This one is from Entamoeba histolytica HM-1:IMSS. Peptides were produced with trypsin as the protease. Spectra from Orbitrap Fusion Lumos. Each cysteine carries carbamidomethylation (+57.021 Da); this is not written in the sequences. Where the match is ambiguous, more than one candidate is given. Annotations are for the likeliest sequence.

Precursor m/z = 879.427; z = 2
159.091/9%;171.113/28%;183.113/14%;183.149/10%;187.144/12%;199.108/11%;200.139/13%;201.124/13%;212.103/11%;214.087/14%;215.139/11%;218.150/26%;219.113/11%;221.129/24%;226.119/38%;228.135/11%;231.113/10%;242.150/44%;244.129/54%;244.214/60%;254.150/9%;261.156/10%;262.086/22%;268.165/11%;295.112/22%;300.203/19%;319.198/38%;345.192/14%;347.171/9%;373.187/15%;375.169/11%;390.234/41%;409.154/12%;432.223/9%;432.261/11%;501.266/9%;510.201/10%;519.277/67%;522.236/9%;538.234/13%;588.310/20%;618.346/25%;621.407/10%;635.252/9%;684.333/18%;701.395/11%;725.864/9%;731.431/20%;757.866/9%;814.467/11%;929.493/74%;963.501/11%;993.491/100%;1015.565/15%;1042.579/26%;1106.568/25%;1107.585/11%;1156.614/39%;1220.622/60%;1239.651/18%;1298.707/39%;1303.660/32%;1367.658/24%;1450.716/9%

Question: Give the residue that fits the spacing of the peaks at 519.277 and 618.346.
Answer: Observed difference: 99.069. Matching residue: valine (V). Residue mass: 99.068.

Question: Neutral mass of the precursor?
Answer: A neutral mass of 1756.839 Da follows from (m/z − 1.00728) × 2.

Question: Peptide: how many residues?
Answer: It contains 16 residues.

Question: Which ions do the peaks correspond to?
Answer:
200.14  y2-H2O
201.12  y2-NH3
218.15  y2
226.12  b3-H2O
228.14  int NI
244.13  b3
262.09  int M[+15.9949]N
295.11  int FM[+15.9949]
319.20  y3
373.19  b4-H2O
375.17  int M[+15.9949]NI
390.23  y4
409.15  int FM[+15.9949]N
501.27  y5-H2O
510.20  int TFM[+15.9949]N
519.28  y5
522.24  int FM[+15.9949]NI
538.23  b5
618.35  y6
635.25  b6-NH3
684.33  y12²⁺
725.86  y13-CH4SO²⁺
731.43  y7
757.87  y13²⁺
814.47  y8-CH4SO
929.49  y9-CH4SO
993.49  y9
1042.58  y10-CH4SO
1106.57  y10
1156.61  y11-CH4SO
1220.62  y11
1303.66  y12-CH4SO
1367.66  y12
1450.72  y13-CH4SO

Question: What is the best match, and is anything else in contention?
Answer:
* AATFM[+15.9949]NIDM[+15.9949]LVEATAK [99%]

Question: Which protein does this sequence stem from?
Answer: Skp1 protein, putative (EHI_066770, C4M261), residues 105 to 120.

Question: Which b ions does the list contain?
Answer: b3 and b5.

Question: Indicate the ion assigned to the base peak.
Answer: That's y9 at m/z 993.491, in other words the last 9 residues (DMLVEATAK), charge 1+.